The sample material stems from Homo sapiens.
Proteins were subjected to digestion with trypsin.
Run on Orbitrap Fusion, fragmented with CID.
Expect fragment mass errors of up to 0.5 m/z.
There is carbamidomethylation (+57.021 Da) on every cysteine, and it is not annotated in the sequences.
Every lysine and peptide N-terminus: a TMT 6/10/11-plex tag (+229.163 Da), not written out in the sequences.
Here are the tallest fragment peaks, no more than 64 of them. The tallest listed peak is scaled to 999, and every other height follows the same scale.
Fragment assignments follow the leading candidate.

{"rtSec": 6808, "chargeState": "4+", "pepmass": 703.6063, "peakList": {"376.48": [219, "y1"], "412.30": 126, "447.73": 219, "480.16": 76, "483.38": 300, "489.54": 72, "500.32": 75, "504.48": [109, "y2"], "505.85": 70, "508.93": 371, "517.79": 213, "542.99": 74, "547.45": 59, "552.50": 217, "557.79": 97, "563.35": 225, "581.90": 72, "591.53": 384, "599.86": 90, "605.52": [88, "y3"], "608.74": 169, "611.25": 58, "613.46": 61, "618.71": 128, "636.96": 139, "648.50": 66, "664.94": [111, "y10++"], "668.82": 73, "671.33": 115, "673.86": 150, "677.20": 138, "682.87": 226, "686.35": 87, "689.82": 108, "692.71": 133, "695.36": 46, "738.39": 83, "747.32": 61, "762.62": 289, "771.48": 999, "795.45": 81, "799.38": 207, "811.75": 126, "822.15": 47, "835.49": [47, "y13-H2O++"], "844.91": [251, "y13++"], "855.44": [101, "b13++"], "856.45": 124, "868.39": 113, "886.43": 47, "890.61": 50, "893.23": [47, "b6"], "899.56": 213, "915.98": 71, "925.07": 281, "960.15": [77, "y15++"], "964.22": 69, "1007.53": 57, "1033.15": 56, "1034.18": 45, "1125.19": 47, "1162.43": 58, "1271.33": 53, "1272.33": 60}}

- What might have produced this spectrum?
  M(ox)TSQEAACFPDIISGPQQTQK
Probability: 99%

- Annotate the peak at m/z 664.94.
  m/z 664.94, ion y10++, the last 10 residues (IISGPQQTQK), charge 2+.

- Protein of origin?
  Lysine-specific histone demethylase 1A (KDM1A, O60341), residues 188 to 208.